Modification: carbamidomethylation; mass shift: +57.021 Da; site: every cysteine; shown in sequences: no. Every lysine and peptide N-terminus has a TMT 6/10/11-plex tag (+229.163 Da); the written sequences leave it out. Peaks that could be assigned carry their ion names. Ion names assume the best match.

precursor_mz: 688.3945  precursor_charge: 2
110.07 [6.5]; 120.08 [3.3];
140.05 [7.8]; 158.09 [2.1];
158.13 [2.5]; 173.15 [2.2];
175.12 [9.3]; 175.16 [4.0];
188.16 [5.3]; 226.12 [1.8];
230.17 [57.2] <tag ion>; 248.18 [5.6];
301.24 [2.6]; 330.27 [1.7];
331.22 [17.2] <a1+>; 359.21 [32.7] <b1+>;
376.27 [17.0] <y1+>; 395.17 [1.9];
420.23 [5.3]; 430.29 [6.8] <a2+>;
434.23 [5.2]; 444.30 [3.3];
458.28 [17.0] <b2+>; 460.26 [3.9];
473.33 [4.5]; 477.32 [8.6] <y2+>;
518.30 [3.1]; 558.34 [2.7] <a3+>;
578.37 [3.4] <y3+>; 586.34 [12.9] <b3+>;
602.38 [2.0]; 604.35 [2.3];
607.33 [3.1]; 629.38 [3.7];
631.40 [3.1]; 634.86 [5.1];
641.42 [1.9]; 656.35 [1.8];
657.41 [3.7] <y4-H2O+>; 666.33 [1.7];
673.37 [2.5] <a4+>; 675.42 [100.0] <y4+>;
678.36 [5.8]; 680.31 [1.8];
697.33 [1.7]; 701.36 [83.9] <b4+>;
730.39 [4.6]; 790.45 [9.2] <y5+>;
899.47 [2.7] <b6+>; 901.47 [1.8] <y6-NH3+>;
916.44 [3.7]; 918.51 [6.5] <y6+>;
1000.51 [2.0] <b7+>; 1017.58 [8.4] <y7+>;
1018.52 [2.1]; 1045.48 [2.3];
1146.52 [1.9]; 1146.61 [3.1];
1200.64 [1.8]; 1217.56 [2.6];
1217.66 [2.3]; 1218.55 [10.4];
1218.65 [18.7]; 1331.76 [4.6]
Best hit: EVQDPTTK [confident]
Mods: only the fixed ones; Elemental formula: C54[13C]8H104N12[15N]2O20; Theoretical neutral mass: 1374.7760 Da; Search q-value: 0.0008; Observed mass: 1374.774 Da; Residues whose order the peaks leave open: none

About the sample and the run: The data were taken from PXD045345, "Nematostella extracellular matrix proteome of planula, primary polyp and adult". Material from Nematostella vectensis was analysed. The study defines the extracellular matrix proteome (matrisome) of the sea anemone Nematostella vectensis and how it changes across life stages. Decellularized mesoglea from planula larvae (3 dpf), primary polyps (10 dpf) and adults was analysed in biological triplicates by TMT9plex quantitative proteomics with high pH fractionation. The proteins had been digested by trypsin. Spectrometer: Q Exactive.